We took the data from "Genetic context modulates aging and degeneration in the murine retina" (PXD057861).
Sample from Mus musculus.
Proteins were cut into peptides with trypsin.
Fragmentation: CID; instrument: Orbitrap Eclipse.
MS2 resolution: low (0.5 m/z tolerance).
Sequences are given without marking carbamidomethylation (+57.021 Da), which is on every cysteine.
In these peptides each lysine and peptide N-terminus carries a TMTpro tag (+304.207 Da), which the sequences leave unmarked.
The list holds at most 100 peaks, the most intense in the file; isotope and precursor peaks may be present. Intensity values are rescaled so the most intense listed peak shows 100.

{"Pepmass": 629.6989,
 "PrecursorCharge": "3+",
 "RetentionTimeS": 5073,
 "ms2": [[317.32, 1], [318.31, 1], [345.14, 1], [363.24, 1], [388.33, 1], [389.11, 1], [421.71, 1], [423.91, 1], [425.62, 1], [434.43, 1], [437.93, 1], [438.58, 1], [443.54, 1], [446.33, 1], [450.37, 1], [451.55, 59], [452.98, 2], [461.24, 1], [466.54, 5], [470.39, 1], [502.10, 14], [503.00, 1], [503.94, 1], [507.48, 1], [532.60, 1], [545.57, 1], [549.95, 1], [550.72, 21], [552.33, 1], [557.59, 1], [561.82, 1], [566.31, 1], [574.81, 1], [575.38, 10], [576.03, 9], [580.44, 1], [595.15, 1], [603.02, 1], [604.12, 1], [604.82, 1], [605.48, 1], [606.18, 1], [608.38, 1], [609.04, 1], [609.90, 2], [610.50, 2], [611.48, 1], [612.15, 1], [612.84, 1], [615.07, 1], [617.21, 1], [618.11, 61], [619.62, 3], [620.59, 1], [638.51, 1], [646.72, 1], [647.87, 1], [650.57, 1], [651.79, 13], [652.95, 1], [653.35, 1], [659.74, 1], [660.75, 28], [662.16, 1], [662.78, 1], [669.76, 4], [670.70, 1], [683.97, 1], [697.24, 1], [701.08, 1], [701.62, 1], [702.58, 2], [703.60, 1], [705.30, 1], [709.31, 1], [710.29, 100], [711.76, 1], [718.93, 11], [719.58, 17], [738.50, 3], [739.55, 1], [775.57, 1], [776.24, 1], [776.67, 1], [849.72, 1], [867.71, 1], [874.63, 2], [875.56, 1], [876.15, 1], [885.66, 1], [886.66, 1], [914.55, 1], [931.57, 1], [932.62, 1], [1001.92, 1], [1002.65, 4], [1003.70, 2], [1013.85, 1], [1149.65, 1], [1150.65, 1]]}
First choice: NIQDVGAFSTVK (confidence 99%)
PTMs: only the fixed ones
Molecular formula: C72[13C]14H141N17[15N]4O25
Calculated mass: 1886.0759 Da
Precursor mass error: -0.5 ppm
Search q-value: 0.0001
Observed mass: 1886.075 Da
Stretches of unproven order: N1-V5
Fragment matches: 710.29 is b(11)-H2O(2+); 451.55 is y(1); 660.75 is b(3) or b(10)-H2O(2+); 550.72 is y(2); 502.10 is b(7)(2+); 651.79 is y(3); 718.93 is b(11)(2+); 575.38 is b(8)(2+); 466.54 is b(6)(2+); 1002.65 is b(7); 738.50 is y(4); 874.63 is b(5); 1003.70 is b(7) 13C; 739.55 is y(4) 13C; 875.56 is b(5) 13C; 652.95 is y(3) 13C